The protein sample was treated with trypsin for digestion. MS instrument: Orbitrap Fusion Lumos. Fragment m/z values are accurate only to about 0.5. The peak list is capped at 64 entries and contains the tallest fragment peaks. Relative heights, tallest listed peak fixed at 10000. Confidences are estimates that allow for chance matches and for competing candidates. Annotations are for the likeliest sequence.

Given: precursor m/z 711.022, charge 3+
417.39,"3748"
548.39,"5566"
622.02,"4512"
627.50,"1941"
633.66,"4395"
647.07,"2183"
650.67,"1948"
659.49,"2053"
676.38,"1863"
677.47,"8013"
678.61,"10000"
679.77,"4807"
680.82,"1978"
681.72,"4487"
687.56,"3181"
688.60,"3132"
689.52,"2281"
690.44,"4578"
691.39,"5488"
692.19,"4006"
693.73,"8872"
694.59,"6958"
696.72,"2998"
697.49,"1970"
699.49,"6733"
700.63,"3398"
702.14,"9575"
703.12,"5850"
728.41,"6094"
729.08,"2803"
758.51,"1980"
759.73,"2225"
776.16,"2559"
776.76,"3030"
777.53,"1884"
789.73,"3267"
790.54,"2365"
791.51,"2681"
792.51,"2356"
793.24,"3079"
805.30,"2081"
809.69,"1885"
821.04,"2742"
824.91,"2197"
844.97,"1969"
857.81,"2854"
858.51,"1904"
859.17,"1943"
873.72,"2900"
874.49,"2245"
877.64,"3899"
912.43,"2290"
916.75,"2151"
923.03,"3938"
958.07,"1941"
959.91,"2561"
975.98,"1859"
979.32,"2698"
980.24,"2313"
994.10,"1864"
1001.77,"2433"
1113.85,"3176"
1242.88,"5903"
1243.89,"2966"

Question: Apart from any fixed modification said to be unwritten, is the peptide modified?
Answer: Negative.

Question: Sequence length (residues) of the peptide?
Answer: It contains 18 residues.

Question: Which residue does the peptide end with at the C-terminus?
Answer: Arginine [R].

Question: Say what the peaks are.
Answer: 417.39 is y3, 548.39 is y4, 677.47 is y5, 687.56 is y11²⁺, 809.69 is y13²⁺, 622.02 is b11²⁺, 678.61 is b12²⁺, 979.32 is b17²⁺, 659.49 is y5-H2O, 758.51 is b7 or y6-H2O

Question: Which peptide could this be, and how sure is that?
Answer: VDAVEDEELLELVEMELR [99%]

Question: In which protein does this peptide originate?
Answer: Elongation factor Tu (SELMODRAFT_153081, D8S6G0), residues 136 to 153.

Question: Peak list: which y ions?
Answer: y3, y4, y5, y11 and y13.

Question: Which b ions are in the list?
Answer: b11, b12 and b17.